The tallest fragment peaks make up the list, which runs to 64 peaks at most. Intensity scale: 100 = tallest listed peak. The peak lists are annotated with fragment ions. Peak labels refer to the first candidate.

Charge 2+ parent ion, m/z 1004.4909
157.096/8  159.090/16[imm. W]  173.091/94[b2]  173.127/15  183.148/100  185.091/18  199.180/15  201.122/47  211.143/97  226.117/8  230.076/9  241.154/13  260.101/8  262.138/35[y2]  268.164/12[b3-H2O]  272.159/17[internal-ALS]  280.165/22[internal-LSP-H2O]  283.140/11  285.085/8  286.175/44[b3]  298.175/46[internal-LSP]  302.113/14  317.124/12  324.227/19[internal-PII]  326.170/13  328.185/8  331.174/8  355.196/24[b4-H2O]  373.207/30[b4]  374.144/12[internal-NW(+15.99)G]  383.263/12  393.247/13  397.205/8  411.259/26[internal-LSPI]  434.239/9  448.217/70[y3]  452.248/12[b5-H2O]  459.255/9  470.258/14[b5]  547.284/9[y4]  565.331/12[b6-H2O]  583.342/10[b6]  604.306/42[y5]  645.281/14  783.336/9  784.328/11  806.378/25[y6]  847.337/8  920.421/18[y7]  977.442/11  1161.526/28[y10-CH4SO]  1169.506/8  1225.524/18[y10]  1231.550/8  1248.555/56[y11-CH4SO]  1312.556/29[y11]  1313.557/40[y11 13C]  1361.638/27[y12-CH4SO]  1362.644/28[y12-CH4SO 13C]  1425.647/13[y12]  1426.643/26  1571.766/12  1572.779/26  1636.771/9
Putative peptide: TALSPIISGTM(+15.99)NW(+15.99)GVWDK
Estimated confidence: 90%
Calculated monoisotopic mass: 2006.9772 Da; Source protein: Aldo/keto reductase (Fjoh_0714, A5FM22); Species: Flavobacterium johnsoniae; Measured neutral mass: 2006.967 Da; Order not fixed by the main ion series: T1-A2, G9-M11, D17-K18

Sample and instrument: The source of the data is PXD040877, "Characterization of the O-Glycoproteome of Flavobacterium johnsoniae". The sample was prepared from Flavobacterium johnsoniae UW101. The sample: strain: UW101; material: soluble fraction; extract: SDS-PAGE gel bands, trypsin digest. Protein cleavage by trypsin. The data come from Orbitrap Fusion Lumos.